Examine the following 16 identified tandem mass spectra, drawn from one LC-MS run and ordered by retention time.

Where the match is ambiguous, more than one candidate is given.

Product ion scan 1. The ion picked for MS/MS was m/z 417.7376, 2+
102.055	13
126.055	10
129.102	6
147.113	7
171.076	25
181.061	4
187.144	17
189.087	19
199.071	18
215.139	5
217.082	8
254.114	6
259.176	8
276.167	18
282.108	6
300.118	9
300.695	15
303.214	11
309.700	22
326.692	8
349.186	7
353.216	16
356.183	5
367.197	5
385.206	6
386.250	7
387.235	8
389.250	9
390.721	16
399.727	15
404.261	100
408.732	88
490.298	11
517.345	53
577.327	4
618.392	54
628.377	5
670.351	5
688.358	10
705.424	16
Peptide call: ESTITRK
Certainty: very high, 99%
Peaks accounted for: 102.055 -> a1, 129.102 -> y1-H2O, 147.113 -> y1, 187.144 -> int. TI-CO, 189.087 -> a2, 199.071 -> b2-H2O, 215.139 -> int. TI, 217.082 -> b2, 259.176 -> y4²⁺, 300.118 -> b3-H2O, 300.695 -> y5-H2O²⁺, 303.214 -> y2, 309.700 -> y5²⁺, 353.216 -> y6²⁺, 386.250 -> y3-H2O, 387.235 -> y3-NH3, 404.261 -> y3, 408.732 -> precursor-H2O²⁺, 517.345 -> y4, 618.392 -> y5, 670.351 -> b6-H2O, 688.358 -> b6, 705.424 -> y6

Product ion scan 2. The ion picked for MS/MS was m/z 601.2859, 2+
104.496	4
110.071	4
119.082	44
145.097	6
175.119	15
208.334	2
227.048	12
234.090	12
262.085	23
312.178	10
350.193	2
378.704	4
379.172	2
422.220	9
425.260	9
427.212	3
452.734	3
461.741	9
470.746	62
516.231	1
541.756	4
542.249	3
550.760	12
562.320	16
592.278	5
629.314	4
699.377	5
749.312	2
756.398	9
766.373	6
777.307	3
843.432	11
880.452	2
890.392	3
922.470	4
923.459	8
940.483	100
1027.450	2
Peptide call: TC[Carbamidomethyl]PSGHHLHR
Certainty: very high, 99%
Peaks accounted for: 110.071 -> imm H, 175.119 -> y1, 234.090 -> a2, 262.085 -> b2, 312.178 -> y2, 350.193 -> y5²⁺, 378.704 -> y6²⁺, 379.172 -> int. PSGH, 422.220 -> y7²⁺, 425.260 -> y3, 461.741 -> y8-H2O²⁺, 470.746 -> y8²⁺, 516.231 -> int. PSGHH, 541.756 -> y9-H2O²⁺, 542.249 -> y9-NH3²⁺, 550.760 -> y9²⁺, 562.320 -> y4, 592.278 -> precursor-H2O²⁺, 629.314 -> int. PSGHHL, 699.377 -> y5, 749.312 -> a7, 756.398 -> y6, 777.307 -> b7, 843.432 -> y7, 890.392 -> b8, 922.470 -> y8-H2O, 923.459 -> y8-NH3, 940.483 -> y8, 1027.450 -> b9

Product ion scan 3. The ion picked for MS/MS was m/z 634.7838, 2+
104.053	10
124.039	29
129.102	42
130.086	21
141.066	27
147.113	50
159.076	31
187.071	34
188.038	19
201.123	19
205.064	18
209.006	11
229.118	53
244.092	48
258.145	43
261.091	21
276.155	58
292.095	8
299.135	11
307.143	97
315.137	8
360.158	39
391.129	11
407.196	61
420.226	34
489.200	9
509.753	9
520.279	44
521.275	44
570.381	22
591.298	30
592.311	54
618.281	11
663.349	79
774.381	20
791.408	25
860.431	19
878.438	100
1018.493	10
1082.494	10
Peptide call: GEGM[Oxidation]SQAATIC[Carbamidomethyl]K
Certainty: very high, 99%
Peaks accounted for: 104.053 -> imm M, 129.102 -> y1-H2O, 130.086 -> y1-NH3, 147.113 -> y1, 159.076 -> a2, 187.071 -> b2, 205.064 -> int. GM[Oxidation], 244.092 -> b3, 292.095 -> int. GM[Oxidation]S, 307.143 -> y2, 391.129 -> b4, 420.226 -> y3, 521.275 -> y4, 592.311 -> y5, 663.349 -> y6, 774.381 -> y7-NH3, 791.408 -> y7, 860.431 -> y8-H2O, 878.438 -> y8, 1018.493 -> y10-CH4SO, 1082.494 -> y10

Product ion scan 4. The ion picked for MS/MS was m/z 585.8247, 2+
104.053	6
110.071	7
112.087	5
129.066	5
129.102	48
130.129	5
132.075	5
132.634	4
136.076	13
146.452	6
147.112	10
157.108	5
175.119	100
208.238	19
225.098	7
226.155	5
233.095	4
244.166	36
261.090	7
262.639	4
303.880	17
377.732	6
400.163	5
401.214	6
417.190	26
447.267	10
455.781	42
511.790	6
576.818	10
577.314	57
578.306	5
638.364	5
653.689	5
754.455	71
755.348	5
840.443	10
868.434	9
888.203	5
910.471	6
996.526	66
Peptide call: MERPGPSLKR
Certainty: high, 95%
Peaks accounted for: 104.053 -> imm M, 112.087 -> imm R-NH3, 157.108 -> y1-H2O, 175.119 -> y1, 233.095 -> a2, 261.090 -> b2, 377.732 -> y7²⁺, 400.163 -> b3-NH3, 417.190 -> b3, 447.267 -> y8-NH3²⁺, 455.781 -> y8²⁺, 511.790 -> y9-NH3²⁺, 576.818 -> precursor-H2O²⁺, 577.314 -> precursor-NH3²⁺, 754.455 -> y7, 755.348 -> b7, 840.443 -> a8, 868.434 -> b8, 996.526 -> b9

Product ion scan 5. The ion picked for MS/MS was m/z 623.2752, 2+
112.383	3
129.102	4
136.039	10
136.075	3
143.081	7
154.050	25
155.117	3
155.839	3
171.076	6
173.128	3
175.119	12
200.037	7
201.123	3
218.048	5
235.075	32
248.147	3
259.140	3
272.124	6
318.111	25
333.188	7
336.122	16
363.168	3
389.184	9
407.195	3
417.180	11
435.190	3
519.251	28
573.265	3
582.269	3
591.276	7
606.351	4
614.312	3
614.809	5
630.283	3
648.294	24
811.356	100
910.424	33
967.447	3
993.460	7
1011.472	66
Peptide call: SM[Oxidation]TVYEGESAR
Certainty: very high, 99%
Peaks accounted for: 136.075 -> imm Y, 171.076 -> b2-CH4SO, 173.128 -> int. TV-CO, 175.119 -> y1, 201.123 -> int. TV, 235.075 -> b2, 272.124 -> b3-CH4SO, 318.111 -> b3-H2O, 333.188 -> y3, 336.122 -> b3, 407.195 -> a4, 417.180 -> b4-H2O, 435.190 -> b4, 519.251 -> y5, 591.276 -> precursor-CH4SO²⁺, 630.283 -> y6-H2O, 648.294 -> y6, 811.356 -> y7, 910.424 -> y8, 993.460 -> y9-H2O, 1011.472 -> y9

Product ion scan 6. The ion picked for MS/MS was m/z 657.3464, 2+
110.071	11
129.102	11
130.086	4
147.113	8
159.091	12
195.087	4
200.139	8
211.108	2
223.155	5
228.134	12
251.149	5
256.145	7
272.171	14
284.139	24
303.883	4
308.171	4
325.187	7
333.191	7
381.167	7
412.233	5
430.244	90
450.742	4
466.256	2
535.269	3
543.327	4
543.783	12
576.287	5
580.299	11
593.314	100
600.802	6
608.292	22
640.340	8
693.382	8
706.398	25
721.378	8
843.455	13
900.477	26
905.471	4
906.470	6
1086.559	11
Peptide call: LNWGHIPSHPR
Certainty: very high, 99%
Peaks accounted for: 110.071 -> imm H, 159.091 -> imm W, 195.087 -> int. GH, 200.139 -> a2, 211.108 -> b2-NH3, 223.155 -> int. HI-CO, 228.134 -> b2, 251.149 -> int. HI, 272.171 -> y2, 308.171 -> int. GHI, 381.167 -> int. WGH, 450.742 -> y8²⁺, 535.269 -> y9-NH3²⁺, 543.783 -> y9²⁺, 576.287 -> y5-NH3, 580.299 -> a5, 593.314 -> y5, 600.802 -> y10²⁺, 608.292 -> b5, 693.382 -> a6, 706.398 -> y6, 721.378 -> b6, 843.455 -> y7, 900.477 -> y8, 1086.559 -> y9

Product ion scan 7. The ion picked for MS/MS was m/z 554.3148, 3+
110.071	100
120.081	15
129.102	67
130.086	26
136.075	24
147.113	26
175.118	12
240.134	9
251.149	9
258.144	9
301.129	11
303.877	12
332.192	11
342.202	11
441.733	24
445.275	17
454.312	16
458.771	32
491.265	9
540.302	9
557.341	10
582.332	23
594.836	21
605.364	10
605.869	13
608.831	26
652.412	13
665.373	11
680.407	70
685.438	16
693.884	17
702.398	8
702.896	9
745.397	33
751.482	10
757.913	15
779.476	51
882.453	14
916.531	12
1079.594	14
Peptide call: LRALPEVHYHLGQK
Certainty: very high, 99%
Peaks accounted for: 110.071 -> imm H, 129.102 -> y1-H2O, 130.086 -> y1-NH3, 136.075 -> imm Y, 147.113 -> y1, 251.149 -> int. HL, 258.144 -> y2-NH3, 301.129 -> int. HY, 332.192 -> y3, 441.733 -> y7²⁺, 445.275 -> y4, 454.312 -> b4, 458.771 -> b8²⁺, 491.265 -> y8²⁺, 540.302 -> b9²⁺, 582.332 -> y5, 608.831 -> b10²⁺, 652.412 -> a6, 665.373 -> b11²⁺, 680.407 -> b6, 693.884 -> b12²⁺, 745.397 -> y6, 751.482 -> a7, 757.913 -> b13²⁺, 779.476 -> b7, 882.453 -> y7, 916.531 -> b8, 1079.594 -> b9

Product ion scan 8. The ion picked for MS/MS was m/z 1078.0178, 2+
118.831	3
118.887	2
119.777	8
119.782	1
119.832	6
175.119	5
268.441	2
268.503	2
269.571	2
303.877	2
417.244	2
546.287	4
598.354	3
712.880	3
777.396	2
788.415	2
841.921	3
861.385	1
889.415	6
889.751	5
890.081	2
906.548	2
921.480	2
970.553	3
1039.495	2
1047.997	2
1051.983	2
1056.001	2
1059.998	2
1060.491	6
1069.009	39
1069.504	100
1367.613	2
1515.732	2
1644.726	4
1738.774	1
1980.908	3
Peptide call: QSQEEETHRLEIEEIER
Certainty: high, 90%
Peaks accounted for: 175.119 -> y1, 417.244 -> y3, 546.287 -> y4, 712.880 -> y11²⁺, 777.396 -> y12²⁺, 788.415 -> y6, 841.921 -> y13²⁺, 861.385 -> b14-NH3²⁺, 1069.009 -> precursor-H2O²⁺, 1069.504 -> precursor-NH3²⁺, 1367.613 -> b11, 1738.774 -> b14, 1980.908 -> b16

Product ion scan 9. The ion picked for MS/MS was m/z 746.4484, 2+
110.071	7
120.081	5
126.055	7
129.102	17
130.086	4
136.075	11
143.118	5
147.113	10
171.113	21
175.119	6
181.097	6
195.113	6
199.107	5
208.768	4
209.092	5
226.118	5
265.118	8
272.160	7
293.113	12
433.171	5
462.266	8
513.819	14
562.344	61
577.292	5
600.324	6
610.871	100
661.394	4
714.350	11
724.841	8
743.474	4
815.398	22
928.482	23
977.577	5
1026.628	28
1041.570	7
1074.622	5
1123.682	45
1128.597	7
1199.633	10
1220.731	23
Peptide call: VATPPPSVLQLNKK
Certainty: high, 90%
Peaks accounted for: 129.102 -> y1-H2O, 130.086 -> y1-NH3, 143.118 -> a2, 147.113 -> y1, 171.113 -> b2, 181.097 -> int. TP-H2O, 195.113 -> int. PP, 199.107 -> int. TP, 272.160 -> b3, 513.819 -> y9²⁺, 562.344 -> y10²⁺, 610.871 -> y11²⁺, 661.394 -> y12²⁺, 743.474 -> y6, 1026.628 -> y9, 1123.682 -> y10, 1220.731 -> y11

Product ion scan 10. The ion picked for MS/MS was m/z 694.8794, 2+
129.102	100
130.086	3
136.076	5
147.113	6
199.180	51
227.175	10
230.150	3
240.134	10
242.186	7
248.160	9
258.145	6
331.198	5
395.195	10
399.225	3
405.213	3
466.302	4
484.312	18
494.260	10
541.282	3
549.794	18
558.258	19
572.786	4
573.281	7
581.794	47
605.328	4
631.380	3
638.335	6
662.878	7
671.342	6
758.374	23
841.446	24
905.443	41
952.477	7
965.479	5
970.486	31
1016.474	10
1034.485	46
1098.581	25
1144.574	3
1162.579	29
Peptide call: LIKEFSIYM[Oxidation]TK
Certainty: very high, 99%
Peaks accounted for: 129.102 -> y1-H2O, 130.086 -> y1-NH3, 136.076 -> imm Y, 147.113 -> y1, 199.180 -> a2, 227.175 -> b2, 230.150 -> y2-H2O, 240.134 -> int. KE-H2O, 242.186 -> int. IK, 248.160 -> y2, 258.145 -> int. KE, 331.198 -> y3-CH4SO, 395.195 -> y3, 405.213 -> int. KEF, 466.302 -> b4-H2O, 484.312 -> b4, 494.260 -> y4-CH4SO, 549.794 -> y9-CH4SO²⁺, 558.258 -> y4, 572.786 -> y9-H2O²⁺, 573.281 -> y9-NH3²⁺, 581.794 -> y9²⁺, 631.380 -> b5, 638.335 -> y10²⁺, 662.878 -> precursor-CH4SO²⁺, 671.342 -> y5, 758.374 -> y6, 841.446 -> y7-CH4SO, 905.443 -> y7, 970.486 -> y8-CH4SO, 1016.474 -> y8-H2O, 1034.485 -> y8, 1098.581 -> y9-CH4SO, 1144.574 -> y9-H2O, 1162.579 -> y9

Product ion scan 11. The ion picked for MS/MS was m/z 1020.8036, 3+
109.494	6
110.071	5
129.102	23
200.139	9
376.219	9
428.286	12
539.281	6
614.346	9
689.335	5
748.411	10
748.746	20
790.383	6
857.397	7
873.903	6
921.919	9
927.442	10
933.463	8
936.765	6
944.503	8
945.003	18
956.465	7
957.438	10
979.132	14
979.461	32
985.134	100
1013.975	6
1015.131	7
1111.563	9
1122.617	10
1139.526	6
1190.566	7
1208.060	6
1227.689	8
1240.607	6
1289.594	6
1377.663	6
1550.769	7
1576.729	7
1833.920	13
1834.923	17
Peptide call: SRWQQGNVFSC[Carbamidomethyl]SVM[Oxidation]HEALHNHYTQK
Certainty: high, 90%
Peaks accounted for: 110.071 -> imm H, 129.102 -> y1-H2O, 376.219 -> y3, 539.281 -> y4, 689.335 -> y11²⁺, 790.383 -> y6, 857.397 -> b7, 927.442 -> y7, 956.465 -> b8, 1015.131 -> precursor-NH3³⁺, 1111.563 -> y9, 1190.566 -> b10, 1240.607 -> y10, 1377.663 -> y11

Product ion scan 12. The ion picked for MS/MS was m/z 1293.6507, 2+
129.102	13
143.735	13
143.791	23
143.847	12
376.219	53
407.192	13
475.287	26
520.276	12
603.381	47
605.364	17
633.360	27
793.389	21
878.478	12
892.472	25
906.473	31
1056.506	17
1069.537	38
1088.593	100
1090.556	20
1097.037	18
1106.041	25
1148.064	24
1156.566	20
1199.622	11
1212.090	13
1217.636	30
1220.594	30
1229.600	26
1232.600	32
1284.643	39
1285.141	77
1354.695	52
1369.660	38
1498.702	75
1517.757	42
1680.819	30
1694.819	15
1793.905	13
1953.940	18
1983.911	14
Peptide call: KYDLLC[Carbamidomethyl]LYYHEPVSSDKVTQK
Certainty: very high, 99%
Peaks accounted for: 129.102 -> y1-H2O, 376.219 -> y3, 407.192 -> b3, 475.287 -> y4, 520.276 -> b4, 603.381 -> y5, 605.364 -> a5, 633.360 -> b5, 793.389 -> b6, 878.478 -> a7, 892.472 -> y8, 906.473 -> b7, 1056.506 -> b17²⁺, 1069.537 -> b8, 1088.593 -> y10, 1090.556 -> y18²⁺, 1097.037 -> b18-H2O²⁺, 1106.041 -> b18²⁺, 1148.064 -> y19²⁺, 1156.566 -> b19²⁺, 1199.622 -> y11-H2O, 1212.090 -> b20-NH3²⁺, 1217.636 -> y11, 1220.594 -> b20²⁺, 1229.600 -> y20²⁺, 1232.600 -> b9, 1284.643 -> precursor-H2O²⁺, 1285.141 -> precursor-NH3²⁺, 1354.695 -> y12, 1369.660 -> b10, 1498.702 -> b11, 1517.757 -> y13, 1680.819 -> y14, 1694.819 -> b13, 1793.905 -> y15, 1953.940 -> y16, 1983.911 -> b16

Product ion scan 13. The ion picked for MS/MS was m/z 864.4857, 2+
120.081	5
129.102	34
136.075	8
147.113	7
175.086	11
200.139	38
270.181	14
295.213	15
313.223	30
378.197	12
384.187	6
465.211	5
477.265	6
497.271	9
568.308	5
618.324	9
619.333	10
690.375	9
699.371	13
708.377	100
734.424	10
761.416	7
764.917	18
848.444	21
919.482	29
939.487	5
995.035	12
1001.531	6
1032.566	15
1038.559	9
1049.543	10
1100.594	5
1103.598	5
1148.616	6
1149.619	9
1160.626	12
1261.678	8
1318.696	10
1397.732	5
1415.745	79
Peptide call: AKIPGTGALASAAAAVSGSK
Certainty: very high, 99%
Peaks accounted for: 129.102 -> y1-H2O, 147.113 -> y1, 200.139 -> b2, 295.213 -> b3-H2O, 313.223 -> b3, 378.197 -> y4, 384.187 -> int. PGTGA, 477.265 -> y5, 497.271 -> int. PGTGAL, 619.333 -> y7, 690.375 -> y8, 699.371 -> y17-H2O²⁺, 708.377 -> y17²⁺, 761.416 -> y9, 764.917 -> y18²⁺, 848.444 -> y10, 919.482 -> y11, 1032.566 -> y12, 1103.598 -> y13, 1160.626 -> y14, 1261.678 -> y15, 1318.696 -> y16, 1397.732 -> y17-H2O, 1415.745 -> y17

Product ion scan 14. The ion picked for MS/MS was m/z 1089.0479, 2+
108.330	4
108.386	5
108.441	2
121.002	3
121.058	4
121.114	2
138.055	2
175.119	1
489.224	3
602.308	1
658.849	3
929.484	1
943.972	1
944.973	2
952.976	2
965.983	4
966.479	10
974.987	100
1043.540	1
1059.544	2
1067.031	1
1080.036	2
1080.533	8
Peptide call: LDPTGTFEKEMIGRIPC[Carbamidomethyl]GR
Certainty: high, 90%
Peaks accounted for: 175.119 -> y1, 489.224 -> y4, 602.308 -> y5, 658.849 -> y11²⁺, 965.983 -> y17-H2O²⁺, 966.479 -> y17-NH3²⁺, 974.987 -> y17²⁺, 1080.036 -> precursor-H2O²⁺, 1080.533 -> precursor-NH3²⁺

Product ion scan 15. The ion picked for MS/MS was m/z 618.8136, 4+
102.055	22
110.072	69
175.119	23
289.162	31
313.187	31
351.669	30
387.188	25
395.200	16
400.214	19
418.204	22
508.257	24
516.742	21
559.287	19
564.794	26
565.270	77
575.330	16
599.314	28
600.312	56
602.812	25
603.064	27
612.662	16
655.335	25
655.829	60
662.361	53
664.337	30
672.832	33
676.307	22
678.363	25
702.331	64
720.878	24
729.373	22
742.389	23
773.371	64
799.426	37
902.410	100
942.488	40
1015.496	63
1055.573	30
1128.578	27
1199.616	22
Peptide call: RM[Oxidation]EKDLNELQALIEAHFENR
Certainty: very high, 99%
Peaks accounted for: 102.055 -> imm E, 110.072 -> imm H, 175.119 -> y1, 289.162 -> y2, 313.187 -> int. LQA, 351.669 -> y5²⁺, 387.188 -> y6²⁺, 395.200 -> b6²⁺, 418.204 -> y3, 508.257 -> y8²⁺, 516.742 -> b8²⁺, 564.794 -> y9²⁺, 565.270 -> y4, 600.312 -> y10²⁺, 602.812 -> precursor-CH4SO⁴⁺, 603.064 -> precursor-CH4SO⁴⁺ 13C, 655.335 -> y11-H2O²⁺, 655.829 -> y11-NH3²⁺, 664.337 -> y11²⁺, 672.832 -> b11²⁺, 676.307 -> b5, 702.331 -> y5, 720.878 -> y12²⁺, 729.373 -> b12²⁺, 773.371 -> y6, 902.410 -> y7, 1015.496 -> y8, 1128.578 -> y9, 1199.616 -> y10
Probably mixed in: RLDVDITELHSWITR, 3+, precursor 618.67. Ions: 575.330 -> y4, 599.314 -> b5, 662.361 -> y5, 799.426 -> y6, 942.488 -> b8, 1055.573 -> b9

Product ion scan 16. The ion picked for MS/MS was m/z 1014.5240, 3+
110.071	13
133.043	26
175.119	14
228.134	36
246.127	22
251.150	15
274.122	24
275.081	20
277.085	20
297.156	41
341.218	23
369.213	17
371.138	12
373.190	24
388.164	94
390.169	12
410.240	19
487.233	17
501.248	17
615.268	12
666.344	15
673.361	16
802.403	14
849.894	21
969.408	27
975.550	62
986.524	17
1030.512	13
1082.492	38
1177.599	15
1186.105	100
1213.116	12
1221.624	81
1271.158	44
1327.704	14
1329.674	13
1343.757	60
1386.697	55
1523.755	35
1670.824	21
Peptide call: LNC[Carbamidomethyl]LVAPTLFLEFHGSQQALEEQLQR
Certainty: very high, 99%
Peaks accounted for: 110.071 -> imm H, 133.043 -> imm C(cam), 175.119 -> y1, 228.134 -> b2, 246.127 -> int. C[Carbamidomethyl]L-CO, 274.122 -> int. C[Carbamidomethyl]L, 275.081 -> int. NC[Carbamidomethyl], 369.213 -> int. VAPT, 371.138 -> b3-NH3, 373.190 -> int. C[Carbamidomethyl]LV, 388.164 -> b3, 487.233 -> int. NC[Carbamidomethyl]LV, 501.248 -> b4, 673.361 -> y5, 802.403 -> y6, 986.524 -> y8, 1030.512 -> y17²⁺, 1177.599 -> y20-NH3²⁺, 1186.105 -> y20²⁺, 1213.116 -> y21-NH3²⁺, 1221.624 -> y21²⁺, 1271.158 -> y22²⁺, 1327.704 -> y23²⁺, 1329.674 -> y11, 1386.697 -> y12, 1523.755 -> y13, 1670.824 -> y14

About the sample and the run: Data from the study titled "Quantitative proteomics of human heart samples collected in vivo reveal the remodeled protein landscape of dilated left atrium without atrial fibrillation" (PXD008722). This sample is of Homo sapiens origin. Sample details: material: right atrium biopsy; clinical group: mitral valve regurgitation; fraction: 5. The digesting enzyme was trypsin. Fragment spectra were generated by HCD and measured on Q Exactive.